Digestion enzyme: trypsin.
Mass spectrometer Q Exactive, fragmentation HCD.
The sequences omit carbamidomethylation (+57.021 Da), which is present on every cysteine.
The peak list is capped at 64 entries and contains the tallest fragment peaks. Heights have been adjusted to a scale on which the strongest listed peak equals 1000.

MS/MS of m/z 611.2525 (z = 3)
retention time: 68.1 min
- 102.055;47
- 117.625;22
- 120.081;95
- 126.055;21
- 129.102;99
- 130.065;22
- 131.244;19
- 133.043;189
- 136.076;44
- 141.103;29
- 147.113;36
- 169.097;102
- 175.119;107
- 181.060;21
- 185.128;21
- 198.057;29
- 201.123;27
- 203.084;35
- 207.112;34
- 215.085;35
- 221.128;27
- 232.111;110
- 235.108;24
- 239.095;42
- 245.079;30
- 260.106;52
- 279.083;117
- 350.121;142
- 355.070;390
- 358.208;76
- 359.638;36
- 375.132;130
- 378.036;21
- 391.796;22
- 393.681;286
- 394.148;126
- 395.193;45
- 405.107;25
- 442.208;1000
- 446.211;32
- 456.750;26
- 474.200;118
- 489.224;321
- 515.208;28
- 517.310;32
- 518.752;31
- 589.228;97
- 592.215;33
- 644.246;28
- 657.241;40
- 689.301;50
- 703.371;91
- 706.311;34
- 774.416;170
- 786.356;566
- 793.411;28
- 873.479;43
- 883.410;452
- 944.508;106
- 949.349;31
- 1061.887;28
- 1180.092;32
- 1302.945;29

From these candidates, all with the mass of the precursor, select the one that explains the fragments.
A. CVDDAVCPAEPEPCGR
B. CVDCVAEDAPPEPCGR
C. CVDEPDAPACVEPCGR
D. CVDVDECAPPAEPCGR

CVDVDECAPPAEPCGR (D).

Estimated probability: 99%
Peak identities:
m/z 102.055: immonium E
m/z 133.043: a1
m/z 141.103: AP-28 internal
m/z 169.097: AP internal
m/z 175.119: y1
m/z 232.111: a2
m/z 260.106: b2
m/z 375.132: b3
m/z 393.681: y7^2
m/z 395.193: PPAE internal
m/z 405.107: DEC internal
m/z 442.208: y8^2
m/z 474.200: b4
m/z 489.224: y4
m/z 589.228: b5
m/z 689.301: y6
m/z 786.356: y7
m/z 883.410: y8